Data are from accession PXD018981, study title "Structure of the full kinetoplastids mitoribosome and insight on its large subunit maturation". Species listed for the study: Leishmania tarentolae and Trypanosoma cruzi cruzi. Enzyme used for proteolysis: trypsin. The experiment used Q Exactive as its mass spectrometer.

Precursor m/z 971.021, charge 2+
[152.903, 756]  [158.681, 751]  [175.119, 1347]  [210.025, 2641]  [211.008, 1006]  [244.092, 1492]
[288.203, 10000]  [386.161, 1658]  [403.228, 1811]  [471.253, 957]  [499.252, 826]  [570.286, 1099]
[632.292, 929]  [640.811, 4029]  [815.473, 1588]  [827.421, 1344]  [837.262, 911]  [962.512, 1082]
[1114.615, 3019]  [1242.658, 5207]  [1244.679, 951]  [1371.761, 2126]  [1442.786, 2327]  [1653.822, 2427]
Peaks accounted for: 175.119 is y1 +R | 288.203 is y2 +L | 403.228 is y3 +N[Deamidated] | 815.473 is y7 | 1114.615 is y10 +GIE | 1371.761 is y12 +KE | 1442.786 is y13 +A | 386.161 is b4 | 499.252 is b5 +L | 570.286 is b6 +A | 827.421 is b8 +KE | 1653.822 is b16 | 471.253 is a5 | 962.512 is precursor-17^2+ | 244.092 is internal-DQ
Top hit: AADQLAKEGIEAEVIN[Deamidated]LR 90%
Formula: C83H141N23O30 | Calculated mass: 1940.0215 Da | Backbone bonds with an ion: 8 of 17 | Order taken from the database: A1-Q4, K7-E8, G9-E11, A12-I15